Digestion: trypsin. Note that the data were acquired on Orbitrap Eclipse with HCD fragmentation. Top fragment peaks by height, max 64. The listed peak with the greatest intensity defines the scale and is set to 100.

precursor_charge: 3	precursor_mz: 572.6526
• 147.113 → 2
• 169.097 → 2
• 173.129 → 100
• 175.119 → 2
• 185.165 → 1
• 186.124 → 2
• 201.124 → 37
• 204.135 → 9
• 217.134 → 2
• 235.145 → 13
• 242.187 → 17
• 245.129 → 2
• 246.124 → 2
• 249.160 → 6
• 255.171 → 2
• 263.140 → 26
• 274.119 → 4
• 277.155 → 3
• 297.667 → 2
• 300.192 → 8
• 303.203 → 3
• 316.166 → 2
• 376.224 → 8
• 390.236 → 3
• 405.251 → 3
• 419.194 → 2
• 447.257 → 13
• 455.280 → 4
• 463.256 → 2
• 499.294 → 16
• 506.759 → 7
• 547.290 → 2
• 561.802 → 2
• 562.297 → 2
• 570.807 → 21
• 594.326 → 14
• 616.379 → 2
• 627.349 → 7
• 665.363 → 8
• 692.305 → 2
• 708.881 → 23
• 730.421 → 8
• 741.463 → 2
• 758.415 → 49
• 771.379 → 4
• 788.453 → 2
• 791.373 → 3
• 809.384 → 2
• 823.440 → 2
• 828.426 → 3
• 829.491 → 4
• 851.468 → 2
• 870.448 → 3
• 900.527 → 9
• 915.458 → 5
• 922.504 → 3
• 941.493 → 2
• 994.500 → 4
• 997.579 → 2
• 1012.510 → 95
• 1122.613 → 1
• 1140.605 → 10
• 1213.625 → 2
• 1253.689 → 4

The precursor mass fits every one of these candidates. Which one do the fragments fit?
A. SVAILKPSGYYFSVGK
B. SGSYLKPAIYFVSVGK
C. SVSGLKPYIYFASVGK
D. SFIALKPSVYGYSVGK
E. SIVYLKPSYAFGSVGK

E fits best. Matched b and y fragment ions: 4 for A, 4 for B, 4 for C, 5 for D and 22 for E.

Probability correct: 0.99
Fragment annotation: 173.129 (a2), 1012.510 (y10), 758.415 (y14^2), 201.124 (b2), 263.140 (int VY), 708.881 (y13^2), 570.807 (y11^2), 242.187 (int LK), 594.326 (y6), 447.257 (y5), 235.145 (int VY-CO), 1140.605 (y11), 204.135 (y2), 300.192 (b3), 665.363 (y7), 376.224 (int IVY), 506.759 (y10^2), 627.349 (y12^2), 249.160 (int YL-CO), 915.458 (y9), 994.500 (y10-H2O), 1253.689 (y12), 828.426 (y8), 277.155 (int YL), 303.203 (y3), 390.236 (y4), 405.251 (int YLK), 147.113 (y1), 562.297 (y11-NH3^2), 419.194 (int PSYA), 297.667 (y6^2), 186.124 (y2-H2O), 463.256 (b4), 561.802 (y11-H2O^2), 1122.613 (b10)
Apparently also in the isolation window: FPAVNSLIQR, charge 2, m/z 572.83; its peaks: 175.119 (y1), 245.129 (b2), 316.166 (b3), 616.379 (y5), 730.421 (y6), 829.491 (y7), 900.527 (y8), 997.579 (y9)